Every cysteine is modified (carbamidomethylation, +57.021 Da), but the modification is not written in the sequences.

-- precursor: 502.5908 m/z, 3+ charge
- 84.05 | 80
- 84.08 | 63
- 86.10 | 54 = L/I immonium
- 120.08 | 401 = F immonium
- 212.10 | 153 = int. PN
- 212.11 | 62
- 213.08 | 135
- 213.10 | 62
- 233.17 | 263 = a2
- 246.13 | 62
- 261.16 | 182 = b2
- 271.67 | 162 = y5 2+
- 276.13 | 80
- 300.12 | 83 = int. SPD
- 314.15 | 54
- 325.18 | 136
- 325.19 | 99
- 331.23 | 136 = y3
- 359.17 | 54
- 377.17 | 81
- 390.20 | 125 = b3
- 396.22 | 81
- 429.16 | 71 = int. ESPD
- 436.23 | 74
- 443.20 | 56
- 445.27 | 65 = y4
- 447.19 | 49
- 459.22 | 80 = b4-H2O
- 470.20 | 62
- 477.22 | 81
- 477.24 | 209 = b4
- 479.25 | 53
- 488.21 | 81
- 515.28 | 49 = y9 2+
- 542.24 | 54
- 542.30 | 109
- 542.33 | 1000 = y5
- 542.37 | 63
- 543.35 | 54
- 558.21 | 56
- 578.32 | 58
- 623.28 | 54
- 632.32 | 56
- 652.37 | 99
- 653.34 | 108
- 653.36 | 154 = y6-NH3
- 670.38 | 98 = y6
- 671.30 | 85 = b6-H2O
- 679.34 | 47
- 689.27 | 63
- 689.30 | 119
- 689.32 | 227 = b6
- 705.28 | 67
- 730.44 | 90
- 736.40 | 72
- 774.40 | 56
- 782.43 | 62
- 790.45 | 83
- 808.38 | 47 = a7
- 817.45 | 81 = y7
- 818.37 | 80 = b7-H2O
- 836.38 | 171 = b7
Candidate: FLESPDFQPNIAK (confident)
Calculated mass: 1504.7562 Da | Precursor error: -3.7 ppm | Bond coverage: 8 of 12 | Measured neutral mass: 1504.751 Da

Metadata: Taxonomy: Homo sapiens. Sample details: material: induced pluripotent stem cells; strain: 32R1-P32. Enzyme: trypsin. The instrument was TripleTOF 5600.